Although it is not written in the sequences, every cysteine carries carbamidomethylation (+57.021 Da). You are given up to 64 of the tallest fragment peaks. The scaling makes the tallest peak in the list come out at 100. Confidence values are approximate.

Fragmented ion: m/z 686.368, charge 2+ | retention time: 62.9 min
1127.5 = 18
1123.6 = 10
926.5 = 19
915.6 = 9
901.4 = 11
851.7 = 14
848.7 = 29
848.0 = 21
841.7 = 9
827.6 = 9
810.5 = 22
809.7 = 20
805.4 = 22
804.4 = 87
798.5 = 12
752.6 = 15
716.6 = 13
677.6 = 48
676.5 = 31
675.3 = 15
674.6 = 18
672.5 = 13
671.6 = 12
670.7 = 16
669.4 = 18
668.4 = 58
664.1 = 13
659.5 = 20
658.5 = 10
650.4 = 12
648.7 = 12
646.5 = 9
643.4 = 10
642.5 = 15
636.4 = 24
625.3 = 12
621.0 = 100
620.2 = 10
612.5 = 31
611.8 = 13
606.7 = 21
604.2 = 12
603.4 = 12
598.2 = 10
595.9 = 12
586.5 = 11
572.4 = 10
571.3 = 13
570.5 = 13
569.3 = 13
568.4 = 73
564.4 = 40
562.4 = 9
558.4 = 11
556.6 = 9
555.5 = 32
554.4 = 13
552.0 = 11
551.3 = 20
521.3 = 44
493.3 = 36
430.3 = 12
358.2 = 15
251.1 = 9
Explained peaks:
251.1 b2
562.4 b5
564.4 b10²⁺
568.4 y5
569.3 y5 iso1
621.0 b11²⁺ or y11-H2O²⁺
676.5 b6
677.6 p-H2O²⁺
804.4 b7
805.4 b7 iso1
810.5 y7
901.4 b8
1127.5 b10
What it could be: {"LHPVDNQPPEIL": "confident"}
Mods: none
Formula: C62H98N16O19
Explained intensity: 37%
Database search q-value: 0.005
Precursor neutral mass: 1370.721 Da

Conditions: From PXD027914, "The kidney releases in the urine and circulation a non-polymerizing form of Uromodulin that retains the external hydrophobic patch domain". The sample analysed here came from Homo sapiens. Conditions of this sample: method: Orbitrap Fusion Lumos, chymotrypsin digest, CID. Protein digestion was performed with chymotrypsin. Peptide fragmentation: CID. MS2 resolution: low (0.5 m/z tolerance).